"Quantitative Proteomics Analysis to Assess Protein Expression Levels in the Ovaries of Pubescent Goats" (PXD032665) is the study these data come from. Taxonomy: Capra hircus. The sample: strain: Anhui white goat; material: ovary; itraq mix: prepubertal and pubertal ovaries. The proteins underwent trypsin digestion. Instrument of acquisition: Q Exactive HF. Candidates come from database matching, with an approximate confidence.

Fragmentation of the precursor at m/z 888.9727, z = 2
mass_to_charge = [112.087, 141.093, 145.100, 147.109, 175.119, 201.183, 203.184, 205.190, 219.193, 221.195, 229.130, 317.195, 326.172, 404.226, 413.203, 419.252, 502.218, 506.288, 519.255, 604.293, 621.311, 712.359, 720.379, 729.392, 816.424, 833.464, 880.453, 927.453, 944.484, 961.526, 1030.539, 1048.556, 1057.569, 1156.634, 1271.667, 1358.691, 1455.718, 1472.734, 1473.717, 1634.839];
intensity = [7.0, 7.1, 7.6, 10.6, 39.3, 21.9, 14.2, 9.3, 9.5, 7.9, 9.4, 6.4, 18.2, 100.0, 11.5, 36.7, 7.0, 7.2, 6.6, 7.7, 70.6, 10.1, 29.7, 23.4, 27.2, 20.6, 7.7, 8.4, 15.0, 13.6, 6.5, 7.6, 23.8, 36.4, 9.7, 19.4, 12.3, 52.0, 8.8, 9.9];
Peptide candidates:
1) (+304.21)-NSDVLQSPLDSAAR | 99%
Calculated mass: 1775.9320 Da; Precursor error: -0.7 ppm; Explained intensity: 77%; Measured neutral mass: 1775.931 Da
Annotation: 112.087 -> immonium R-NH3, 175.119 -> y1, 229.130 -> y2-NH3, 317.195 -> y3, 326.172 -> int(PLD), 404.226 -> y4, 413.203 -> int(SPLD), 419.252 -> b1, 502.218 -> y5-NH3, 506.288 -> b2, 519.255 -> y5, 604.293 -> b3-NH3, 621.311 -> b3, 712.359 -> y7-NH3, 720.379 -> b4, 729.392 -> y7, 816.424 -> y8, 833.464 -> b5, 880.453 -> parent-NH3++, 927.453 -> y9-NH3, 944.484 -> y9, 961.526 -> b6, 1030.539 -> b7-H2O, 1048.556 -> b7, 1057.569 -> y10, 1156.634 -> y11, 1271.667 -> y12, 1358.691 -> y13